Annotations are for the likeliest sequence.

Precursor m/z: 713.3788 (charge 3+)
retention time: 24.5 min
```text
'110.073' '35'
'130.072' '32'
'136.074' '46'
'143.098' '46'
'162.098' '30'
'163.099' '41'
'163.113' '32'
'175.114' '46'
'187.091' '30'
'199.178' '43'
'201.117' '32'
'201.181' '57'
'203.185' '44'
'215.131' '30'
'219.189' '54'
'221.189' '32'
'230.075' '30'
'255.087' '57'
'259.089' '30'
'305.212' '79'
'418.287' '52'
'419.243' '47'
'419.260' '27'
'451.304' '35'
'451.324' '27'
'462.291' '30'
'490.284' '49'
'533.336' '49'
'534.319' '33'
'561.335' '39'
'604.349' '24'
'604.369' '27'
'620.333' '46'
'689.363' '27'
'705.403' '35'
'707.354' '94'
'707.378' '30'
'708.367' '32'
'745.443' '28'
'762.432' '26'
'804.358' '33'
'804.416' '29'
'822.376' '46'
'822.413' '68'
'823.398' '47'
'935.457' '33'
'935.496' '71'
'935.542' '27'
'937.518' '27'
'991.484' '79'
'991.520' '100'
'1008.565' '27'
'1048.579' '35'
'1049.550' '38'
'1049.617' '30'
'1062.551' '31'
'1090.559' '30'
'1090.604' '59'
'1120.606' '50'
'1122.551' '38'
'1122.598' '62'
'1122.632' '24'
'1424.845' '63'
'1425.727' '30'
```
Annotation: y6 = 620.333, y7 +S = 707.378, y9 +ID = 935.496, y10 +I = 1048.579, b3 +(+304.21)-IDA = 604.369, b4 +T = 705.403, b5 +G = 762.432, b8 +N(+0.98)GG = 991.484, b9 +V = 1090.559, y2-17^2+ = 130.072, y7-18 = 689.363, y15-18^2+ = 708.367, tag ion = 305.212
Interpretation: (+304.21)-IDATGN(+0.98)GGVIIDSGTSVTR (65%)

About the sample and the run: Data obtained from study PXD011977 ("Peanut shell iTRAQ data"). The sample was sourced from Arachis hypogaea. Digestion: trypsin. The data come from TripleTOF 5600.